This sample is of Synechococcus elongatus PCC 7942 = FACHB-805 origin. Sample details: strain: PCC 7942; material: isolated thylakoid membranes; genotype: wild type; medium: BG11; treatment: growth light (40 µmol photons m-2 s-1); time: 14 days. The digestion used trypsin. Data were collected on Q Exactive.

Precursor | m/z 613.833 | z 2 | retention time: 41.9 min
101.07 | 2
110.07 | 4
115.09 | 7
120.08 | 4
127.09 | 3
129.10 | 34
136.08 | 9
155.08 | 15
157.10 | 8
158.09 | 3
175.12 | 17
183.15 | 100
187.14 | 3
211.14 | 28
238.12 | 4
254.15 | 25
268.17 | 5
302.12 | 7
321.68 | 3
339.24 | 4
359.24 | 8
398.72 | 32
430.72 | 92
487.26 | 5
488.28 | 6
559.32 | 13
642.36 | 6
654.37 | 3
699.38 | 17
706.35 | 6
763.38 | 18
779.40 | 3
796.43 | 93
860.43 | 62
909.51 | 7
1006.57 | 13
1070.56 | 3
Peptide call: GVPLPGM(+15.99)AEAIR - 0.99
PTMs: oxidation on M7
Molecular formula: C53H91N15O16S
Calculated mass: 1225.6489 Da
Share of listed intensity explained: 93%
Bond coverage: 9 of 11
Source protein: Allophycocyanin alpha-B chain (syc1273_d, P11390)
Location: 120-131
Peptide ends: one end was not made by the enzyme
Residues whose order the peaks leave open: G1-V2, A10-I11
Fragment matches: [(175.12, "y1"), (359.24, "y3"), (488.28, "y4"), (559.32, "y5"), (706.35, "y6"), (763.38, "y7"), (860.43, "y8"), (430.72, "y8^2"), (487.26, "y9^2"), (1070.56, "y10"), (157.10, "b2"), (254.15, "b3"), (158.09, "y1-NH3"), (642.36, "y6-CH4SO"), (699.38, "y7-CH4SO"), (796.43, "y8-CH4SO"), (398.72, "y8-CH4SO^2"), (909.51, "y9-CH4SO"), (1006.57, "y10-CH4SO"), (129.10, "a2"), (127.09, "PG-CO internal"), (155.08, "PG internal"), (183.15, "PL-CO internal"), (211.14, "PL internal"), (268.17, "LPG internal"), (302.12, "PGM(+15.99) internal")]